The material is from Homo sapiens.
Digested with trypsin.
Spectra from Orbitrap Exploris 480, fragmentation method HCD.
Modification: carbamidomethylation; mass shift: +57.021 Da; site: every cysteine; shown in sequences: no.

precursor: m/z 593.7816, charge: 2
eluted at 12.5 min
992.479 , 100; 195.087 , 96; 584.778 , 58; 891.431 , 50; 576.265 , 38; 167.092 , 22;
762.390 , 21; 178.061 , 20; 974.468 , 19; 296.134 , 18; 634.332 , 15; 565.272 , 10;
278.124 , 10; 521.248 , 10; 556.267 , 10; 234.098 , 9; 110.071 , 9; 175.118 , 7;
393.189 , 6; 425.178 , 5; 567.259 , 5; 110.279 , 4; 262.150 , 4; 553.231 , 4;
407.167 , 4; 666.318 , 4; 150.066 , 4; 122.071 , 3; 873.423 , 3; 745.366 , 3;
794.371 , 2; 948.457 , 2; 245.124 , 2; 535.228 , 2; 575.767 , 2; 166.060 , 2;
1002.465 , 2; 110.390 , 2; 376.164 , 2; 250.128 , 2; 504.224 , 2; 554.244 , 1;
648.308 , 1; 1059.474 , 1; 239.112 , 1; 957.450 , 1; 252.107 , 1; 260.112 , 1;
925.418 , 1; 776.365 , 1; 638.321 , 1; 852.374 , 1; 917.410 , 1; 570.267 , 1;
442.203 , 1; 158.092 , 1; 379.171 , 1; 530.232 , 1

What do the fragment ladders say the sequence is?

The precursor has m/z 593.7816 and charge 2+, which gives a neutral mass of 1185.549 Da.

Reading from the C-terminal end, the y series starts at water plus a proton (19.018):
y1 175.118: +156.100 = R
y2 262.150: +87.032 = S
y3 393.189: +131.039 = M
y4 521.248: +128.059 = Q
y5 634.332: +113.084 = L/I
y6 762.390: +128.058 = Q
y7 891.431: +129.041 = E
y8 992.479: +101.048 = T
From the final y ion to the whole peptide (MH+): 194.08 = maybe G + H; order not shown

The b series goes from the N-terminus, and its starting value is a proton (1.007):
b2 195.087: +194.080 = maybe G + H; order not shown
b3 296.134: +101.047 = T
b4 425.178: +129.044 = E
b5 553.231: +128.053 = Q
b6 666.318: +113.087 = L/I
b7 794.371: +128.053 = Q
b8 925.418: +131.047 = M
Subtracting water and the last b ion from MH+: 243.13 = maybe D + K, or R + S; order not shown

Result: {194.080}TEQLQMSR, incomplete where a mass is shown. L = Leu or Ile.

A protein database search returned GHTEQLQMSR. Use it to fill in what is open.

194.080 Da is GH, whose residues add up to 194.080.
Its calculated mass is 1185.556 Da, and the precursor gives 1185.549.

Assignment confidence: 99%
Fragment assignments: imm H at 110.071, y1-NH3+ at 158.092, a2+ at 167.092, y1+ at 175.118, b2+ at 195.087, internal HT at 239.112, y2-NH3+ at 245.124, y2+ at 262.150, b3-H2O+ at 278.124, b3+ at 296.134, y3-NH3+ at 376.164, y3+ at 393.189, b4-H2O+ at 407.167, b4+ at 425.178, y4-NH3+ at 504.224, y4+ at 521.248, b5-H2O+ at 535.228, b5+ at 553.231, y9-H2O++ at 556.267, y9++ at 565.272, precursor-H2O++ at 584.778, y5+ at 634.332, a6+ at 638.321, b6-H2O+ at 648.308, b6+ at 666.318, y6-NH3+ at 745.366, y6+ at 762.390, b7-H2O+ at 776.365, b7+ at 794.371, y7-H2O+ at 873.423, y7+ at 891.431, b8+ at 925.418, y8-H2O+ at 974.468, y8+ at 992.479